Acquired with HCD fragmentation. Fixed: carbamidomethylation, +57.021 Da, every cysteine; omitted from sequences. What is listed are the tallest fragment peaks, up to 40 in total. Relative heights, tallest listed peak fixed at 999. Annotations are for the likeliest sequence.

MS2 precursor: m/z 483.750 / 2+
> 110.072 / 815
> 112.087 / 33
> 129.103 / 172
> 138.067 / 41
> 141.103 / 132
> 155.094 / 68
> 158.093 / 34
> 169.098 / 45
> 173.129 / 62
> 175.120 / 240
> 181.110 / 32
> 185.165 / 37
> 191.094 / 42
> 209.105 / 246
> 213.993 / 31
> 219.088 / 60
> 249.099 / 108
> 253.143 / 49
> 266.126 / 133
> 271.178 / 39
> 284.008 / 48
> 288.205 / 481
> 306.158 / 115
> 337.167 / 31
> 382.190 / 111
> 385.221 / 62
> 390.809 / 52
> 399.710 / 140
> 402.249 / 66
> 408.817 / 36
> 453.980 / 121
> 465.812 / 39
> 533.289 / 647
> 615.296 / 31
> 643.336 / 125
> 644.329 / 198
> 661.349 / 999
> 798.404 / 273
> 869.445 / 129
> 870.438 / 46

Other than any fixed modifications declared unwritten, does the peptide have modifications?
No modification to report.

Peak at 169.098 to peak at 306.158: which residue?
Gap 137.060: histidine (H), residue mass 137.059.

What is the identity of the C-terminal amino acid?
The residue is arginine (R).

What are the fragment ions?
175.120 y1
288.205 y2
402.249 y3
533.289 y4
661.349 y5
798.404 y6
399.710 y6(2+)
869.445 y7
169.098 b2
306.158 b3
158.093 y1-NH3
271.178 y2-NH3
385.221 y3-NH3
141.103 a2
181.110 int(AH-CO)
209.105 int(AH)
266.126 int(HQ)
110.072 immonium H
112.087 immonium R-NH3

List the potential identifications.
PAHQMNLR, fairly high, 90%

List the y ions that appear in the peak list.
y1, y2, y3, y4, y5, y6 and y7.

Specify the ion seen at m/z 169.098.
Peak m/z 169.098 -> b2: the first 2 residues (PA), charge 1+.

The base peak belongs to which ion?
The peak at m/z 661.349 belongs to y5, i.e. the last 5 residues (QMNLR), charge 1+.